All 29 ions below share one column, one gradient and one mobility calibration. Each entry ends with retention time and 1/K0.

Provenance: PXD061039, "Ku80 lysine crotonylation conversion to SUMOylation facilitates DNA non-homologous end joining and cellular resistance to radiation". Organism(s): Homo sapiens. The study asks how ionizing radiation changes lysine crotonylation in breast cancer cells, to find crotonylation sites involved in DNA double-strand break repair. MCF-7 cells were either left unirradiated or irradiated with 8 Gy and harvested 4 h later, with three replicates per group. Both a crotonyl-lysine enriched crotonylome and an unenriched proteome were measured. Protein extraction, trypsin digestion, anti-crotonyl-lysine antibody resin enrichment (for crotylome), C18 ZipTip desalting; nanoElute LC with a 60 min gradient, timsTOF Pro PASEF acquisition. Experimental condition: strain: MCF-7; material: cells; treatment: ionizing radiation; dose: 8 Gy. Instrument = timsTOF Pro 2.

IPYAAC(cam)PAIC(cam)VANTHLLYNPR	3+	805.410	54.6	1.068
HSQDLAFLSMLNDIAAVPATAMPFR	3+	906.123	87.8	1.008
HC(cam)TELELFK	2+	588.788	24.6	0.924
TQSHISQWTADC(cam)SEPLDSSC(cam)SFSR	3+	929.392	35.4	0.973
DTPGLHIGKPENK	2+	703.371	9.0	1.012
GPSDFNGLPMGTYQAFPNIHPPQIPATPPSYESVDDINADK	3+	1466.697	77.4	1.178
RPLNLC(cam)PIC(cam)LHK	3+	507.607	24.1	0.811
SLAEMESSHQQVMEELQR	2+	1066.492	35.2	1.220
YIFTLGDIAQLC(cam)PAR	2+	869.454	76.1	1.106
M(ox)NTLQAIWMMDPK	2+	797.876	62.0	1.074
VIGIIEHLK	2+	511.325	27.3	0.887
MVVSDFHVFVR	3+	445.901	45.4	0.806
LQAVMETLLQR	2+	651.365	50.0	0.981
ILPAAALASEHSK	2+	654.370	17.9	1.029
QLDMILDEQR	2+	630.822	36.6	0.956
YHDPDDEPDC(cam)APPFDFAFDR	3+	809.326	58.4	0.902
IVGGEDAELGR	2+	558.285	13.4	0.878
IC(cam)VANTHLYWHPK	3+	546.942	24.2	0.875
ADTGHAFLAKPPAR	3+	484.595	8.8	0.876
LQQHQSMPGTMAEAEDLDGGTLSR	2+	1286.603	36.1	1.310
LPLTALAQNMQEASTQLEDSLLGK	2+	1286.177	88.3	1.347
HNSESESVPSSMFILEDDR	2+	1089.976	46.3	1.195
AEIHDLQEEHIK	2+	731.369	9.0	1.026
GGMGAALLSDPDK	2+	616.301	28.8	0.931
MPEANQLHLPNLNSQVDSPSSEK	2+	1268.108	43.9	1.303
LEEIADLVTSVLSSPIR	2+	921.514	86.2	1.225
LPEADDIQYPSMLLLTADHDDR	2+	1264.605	70.0	1.328
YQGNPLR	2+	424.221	14.4	0.770
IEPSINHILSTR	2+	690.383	31.4	0.994